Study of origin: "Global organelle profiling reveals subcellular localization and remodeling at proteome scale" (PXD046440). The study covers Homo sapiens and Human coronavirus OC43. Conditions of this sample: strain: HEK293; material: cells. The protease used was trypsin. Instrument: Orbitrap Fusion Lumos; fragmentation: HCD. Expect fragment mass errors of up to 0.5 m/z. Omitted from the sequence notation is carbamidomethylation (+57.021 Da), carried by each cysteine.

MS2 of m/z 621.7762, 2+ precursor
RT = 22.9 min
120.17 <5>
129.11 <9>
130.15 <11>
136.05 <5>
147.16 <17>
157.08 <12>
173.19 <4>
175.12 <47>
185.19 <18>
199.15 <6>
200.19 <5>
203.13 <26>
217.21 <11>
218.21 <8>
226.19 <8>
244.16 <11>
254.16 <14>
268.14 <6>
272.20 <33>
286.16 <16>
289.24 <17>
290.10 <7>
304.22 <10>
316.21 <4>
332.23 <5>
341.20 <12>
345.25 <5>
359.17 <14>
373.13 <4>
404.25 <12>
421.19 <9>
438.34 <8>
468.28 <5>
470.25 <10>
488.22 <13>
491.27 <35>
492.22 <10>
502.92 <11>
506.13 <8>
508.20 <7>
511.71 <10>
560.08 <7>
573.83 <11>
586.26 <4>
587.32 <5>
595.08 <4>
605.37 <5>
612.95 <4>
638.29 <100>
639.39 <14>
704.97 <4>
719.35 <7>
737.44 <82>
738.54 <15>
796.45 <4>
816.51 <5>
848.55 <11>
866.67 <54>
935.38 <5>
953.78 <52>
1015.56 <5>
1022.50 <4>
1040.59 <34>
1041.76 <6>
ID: DSSSEVFSDAAK
Confidence in the match: confident
Other contenders: none
Modified residues: none
Calculated mass: 1241.5412 Da
Mass error: -2.7 ppm
Share of listed intensity explained: 68%
Cleavages seen: 9 of 11
Protein: Rho GTPase-activating protein 21 (ARHGAP21, Q5T5U3)
Precursor neutral mass: 1241.538 Da
Stretches of unproven order: D1-S2
Matched peaks:
ion	m/z
immonium F	120.17
y(1)-H2O	129.11
y(1)-NH3	130.15
y(1)	147.16
a(2)	175.12
b(2)-H2O	185.19
b(2)	203.13
y(2)	218.21
b(3)-H2O or y(3)-NH3	272.20
y(3)	289.24
b(4)-H2O	359.17
y(4)	404.25
y(9)-H2O++	468.28
b(5)-H2O	488.22
y(5)	491.27
y(5) isotope	492.22
b(5)	506.13
b(6)-H2O	587.32
b(6)	605.37
p-H2O++	612.95
y(6)	638.29
y(6) isotope	639.39
y(7)-H2O	719.35
y(7)	737.44
y(7) isotope	738.54
y(8)-H2O	848.55
y(8)	866.67
y(10)-H2O	1022.50
y(10)	1040.59
y(10) isotope	1041.76